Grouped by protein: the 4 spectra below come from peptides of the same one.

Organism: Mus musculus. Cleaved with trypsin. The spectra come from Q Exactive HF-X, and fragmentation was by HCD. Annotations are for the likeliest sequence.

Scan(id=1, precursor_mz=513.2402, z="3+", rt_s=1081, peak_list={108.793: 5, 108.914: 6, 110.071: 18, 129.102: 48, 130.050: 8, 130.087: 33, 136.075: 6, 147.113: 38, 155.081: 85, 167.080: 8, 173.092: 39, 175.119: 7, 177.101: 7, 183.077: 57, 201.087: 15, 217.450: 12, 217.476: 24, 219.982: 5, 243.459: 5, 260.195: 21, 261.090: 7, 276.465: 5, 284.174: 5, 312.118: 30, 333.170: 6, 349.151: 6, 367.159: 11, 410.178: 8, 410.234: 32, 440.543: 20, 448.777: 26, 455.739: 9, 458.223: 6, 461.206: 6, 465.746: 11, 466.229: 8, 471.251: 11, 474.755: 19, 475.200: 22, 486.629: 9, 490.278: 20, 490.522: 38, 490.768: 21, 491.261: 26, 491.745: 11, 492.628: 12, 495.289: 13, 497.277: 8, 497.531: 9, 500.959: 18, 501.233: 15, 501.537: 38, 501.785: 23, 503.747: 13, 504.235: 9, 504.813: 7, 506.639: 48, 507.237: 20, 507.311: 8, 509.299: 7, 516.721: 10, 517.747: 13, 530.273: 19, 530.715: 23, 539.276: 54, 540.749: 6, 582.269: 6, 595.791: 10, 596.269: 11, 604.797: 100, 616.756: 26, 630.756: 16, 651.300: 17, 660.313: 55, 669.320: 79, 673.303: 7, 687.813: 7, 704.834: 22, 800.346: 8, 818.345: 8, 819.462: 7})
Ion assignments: {"immonium H": 110.071, "y1-H2O": 129.102, "y1-NH3": 130.087, "y1": 147.113, "a2": 173.092, "b2-H2O": 183.077, "b2": 201.087, "y2": 260.195, "EM internal": 261.090, "b3-H2O": 312.118, "y6^2+": 410.234, "y7-H2O^2+": 465.746, "y7^2+": 474.755, "p-H2O^3+": 507.237, "y8-H2O^2+": 530.273, "y8^2+": 539.276, "y9-H2O^2+": 595.791, "y9^2+": 604.797, "b10-H2O^2+": 630.756, "y10-H2O^2+": 660.313, "y10^2+": 669.320, "y11^2+": 704.834, "y6": 819.462}
ID: EAEMEEHREHIK 99%

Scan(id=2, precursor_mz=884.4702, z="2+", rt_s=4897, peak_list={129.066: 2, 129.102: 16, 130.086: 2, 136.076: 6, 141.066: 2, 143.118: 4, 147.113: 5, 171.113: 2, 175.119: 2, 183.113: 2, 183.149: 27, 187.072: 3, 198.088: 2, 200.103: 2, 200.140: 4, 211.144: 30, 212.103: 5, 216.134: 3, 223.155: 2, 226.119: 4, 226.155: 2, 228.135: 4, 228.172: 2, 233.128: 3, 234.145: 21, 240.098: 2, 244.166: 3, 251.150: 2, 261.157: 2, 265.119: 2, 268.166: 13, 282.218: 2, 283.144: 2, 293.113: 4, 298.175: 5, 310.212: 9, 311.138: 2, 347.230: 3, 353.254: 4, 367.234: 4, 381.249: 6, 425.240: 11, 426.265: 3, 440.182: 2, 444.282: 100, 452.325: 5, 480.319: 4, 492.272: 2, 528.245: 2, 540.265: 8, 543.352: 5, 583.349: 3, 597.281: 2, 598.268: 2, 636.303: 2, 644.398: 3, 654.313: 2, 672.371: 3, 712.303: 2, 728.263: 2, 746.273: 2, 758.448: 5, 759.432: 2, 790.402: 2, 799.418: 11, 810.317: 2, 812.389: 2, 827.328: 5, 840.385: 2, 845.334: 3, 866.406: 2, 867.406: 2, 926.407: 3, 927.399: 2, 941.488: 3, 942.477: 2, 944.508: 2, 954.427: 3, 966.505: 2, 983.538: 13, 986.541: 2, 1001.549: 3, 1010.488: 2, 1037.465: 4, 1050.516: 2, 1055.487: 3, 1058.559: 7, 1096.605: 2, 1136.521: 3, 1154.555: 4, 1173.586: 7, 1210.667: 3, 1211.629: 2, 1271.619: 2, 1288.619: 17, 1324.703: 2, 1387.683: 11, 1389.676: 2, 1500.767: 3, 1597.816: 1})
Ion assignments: {"y1-H2O": 129.102, "y1-NH3": 130.086, "a2": 143.118, "y1": 147.113, "b2": 171.113, "LP-CO internal": 183.149, "LP internal": 211.144, "y2-H2O": 216.134, "y2": 234.145, "b3": 268.166, "TVP internal": 298.175, "PLV internal": 310.212, "y3": 347.230, "a4": 353.254, "b4": 381.249, "PLVD internal": 425.240, "y4": 444.282, "a5": 452.325, "b5": 480.319, "y9-H2O^2+": 492.272, "PLVDD internal": 540.265, "y5": 543.352, "y12-NH3^2+": 636.303, "y6": 644.398, "y7": 758.448, "y15-H2O^2+": 790.402, "y15^2+": 799.418, "y9-H2O": 983.538, "y9": 1001.549, "b10": 1010.488, "y10": 1058.559, "y11": 1173.586, "y12": 1288.619, "y13": 1387.683, "y14": 1500.767, "y15": 1597.816}
ID: GLPLVDDGGWNTVPISK 99%

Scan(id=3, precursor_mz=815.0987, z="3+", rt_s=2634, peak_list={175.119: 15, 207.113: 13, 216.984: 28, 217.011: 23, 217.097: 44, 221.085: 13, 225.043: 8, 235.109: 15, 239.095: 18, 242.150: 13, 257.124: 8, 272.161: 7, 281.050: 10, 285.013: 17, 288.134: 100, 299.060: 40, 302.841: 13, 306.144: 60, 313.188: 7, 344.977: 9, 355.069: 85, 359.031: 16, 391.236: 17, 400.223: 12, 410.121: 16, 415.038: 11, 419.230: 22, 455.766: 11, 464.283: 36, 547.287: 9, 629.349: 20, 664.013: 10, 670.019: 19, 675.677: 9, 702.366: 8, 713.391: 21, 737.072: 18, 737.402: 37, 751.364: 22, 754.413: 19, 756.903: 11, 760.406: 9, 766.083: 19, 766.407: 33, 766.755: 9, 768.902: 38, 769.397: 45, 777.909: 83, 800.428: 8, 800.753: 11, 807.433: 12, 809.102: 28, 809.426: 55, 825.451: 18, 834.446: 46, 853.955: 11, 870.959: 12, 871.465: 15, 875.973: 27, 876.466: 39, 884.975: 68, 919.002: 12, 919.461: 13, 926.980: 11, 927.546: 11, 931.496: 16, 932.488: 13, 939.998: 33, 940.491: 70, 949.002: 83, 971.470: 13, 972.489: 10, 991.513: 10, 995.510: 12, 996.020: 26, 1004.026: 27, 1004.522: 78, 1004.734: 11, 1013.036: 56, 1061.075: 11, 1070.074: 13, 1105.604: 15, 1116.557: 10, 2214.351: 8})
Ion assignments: {"y1": 175.119, "a2": 207.113, "b2-H2O": 217.097, "b2": 235.109, "LQ internal": 242.150, "QQ internal": 257.124, "SAL internal": 272.161, "b3-H2O": 288.134, "b3": 306.144, "ALQ internal": 313.188, "a4": 391.236, "b4": 419.230, "y7-NH3^2+": 455.766, "y7^2+": 464.283, "b5": 547.287, "y10^2+": 629.349, "y18^3+": 713.391, "y13-H2O^2+": 768.902, "y13-NH3^2+": 769.397, "y13^2+": 777.909, "p-H2O^3+": 809.102, "p-NH3^3+": 809.426, "y14-H2O^2+": 825.451, "y14^2+": 834.446, "b8-H2O": 871.465, "y15-H2O^2+": 875.973, "y15-NH3^2+": 876.466, "y15^2+": 884.975, "y7": 927.546, "y16-H2O^2+": 939.998, "y16-NH3^2+": 940.491, "y16^2+": 949.002, "y17-H2O^2+": 1004.026, "y17-NH3^2+": 1004.522, "y17^2+": 1013.036, "y18-NH3^2+": 1061.075}
ID: FSALQQTLPAENTDNRRVVQR 99%

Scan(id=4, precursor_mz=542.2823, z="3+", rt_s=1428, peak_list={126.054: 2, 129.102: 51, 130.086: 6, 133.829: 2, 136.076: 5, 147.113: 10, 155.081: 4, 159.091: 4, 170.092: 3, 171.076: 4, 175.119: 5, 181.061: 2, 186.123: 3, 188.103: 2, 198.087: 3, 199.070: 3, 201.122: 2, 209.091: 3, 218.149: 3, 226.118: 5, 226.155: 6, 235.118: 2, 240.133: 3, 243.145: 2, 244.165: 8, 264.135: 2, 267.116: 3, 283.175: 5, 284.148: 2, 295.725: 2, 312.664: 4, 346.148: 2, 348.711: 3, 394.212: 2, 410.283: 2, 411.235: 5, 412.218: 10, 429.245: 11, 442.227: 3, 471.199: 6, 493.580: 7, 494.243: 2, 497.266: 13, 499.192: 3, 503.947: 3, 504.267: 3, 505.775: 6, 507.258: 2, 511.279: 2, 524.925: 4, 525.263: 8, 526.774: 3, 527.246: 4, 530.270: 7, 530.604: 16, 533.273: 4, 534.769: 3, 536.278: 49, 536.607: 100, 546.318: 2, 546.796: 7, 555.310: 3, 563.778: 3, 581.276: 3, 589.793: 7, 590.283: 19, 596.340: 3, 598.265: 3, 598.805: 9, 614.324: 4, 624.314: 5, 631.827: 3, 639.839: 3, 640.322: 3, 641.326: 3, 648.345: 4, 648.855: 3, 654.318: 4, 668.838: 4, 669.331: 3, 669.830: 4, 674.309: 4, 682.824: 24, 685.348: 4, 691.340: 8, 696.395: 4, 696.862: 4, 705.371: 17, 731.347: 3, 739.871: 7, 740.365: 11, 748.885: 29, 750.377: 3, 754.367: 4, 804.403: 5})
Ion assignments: {"y1-H2O": 129.102, "y1-NH3": 130.086, "y1": 147.113, "GP internal": 155.081, "immonium W": 159.091, "a2": 188.103, "b2-H2O": 198.087, "b2-NH3": 199.070, "y2-H2O": 226.155, "y2": 244.165, "y3-H2O": 283.175, "y4-H2O": 411.235, "y4-NH3": 412.218, "y4": 429.245, "y9-NH3^2+": 497.266, "b4-NH3": 499.192, "b8-NH3^2+": 504.267, "y9^2+": 505.775, "y5-NH3": 527.246, "p-H2O^3+": 536.278, "p-NH3^3+": 536.607, "y10-NH3^2+": 546.796, "y10^2+": 555.310, "b10-H2O^2+": 589.793, "b10-NH3^2+": 590.283, "b5-NH3": 598.265, "b10^2+": 598.805, "y11-NH3^2+": 639.839, "y11^2+": 648.345, "b11-NH3^2+": 654.318, "b12-NH3^2+": 682.824, "b12^2+": 691.340, "y12-NH3^2+": 696.862, "y12^2+": 705.371, "b13-NH3^2+": 731.347, "b13^2+": 739.871, "y7-NH3": 740.365, "y13^2+": 748.885}
ID: QSNWVPRRGDQGPK 99%

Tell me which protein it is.
Eukaryotic translation initiation factor 4 gamma 1 (Eif4g1, Q6NZJ6).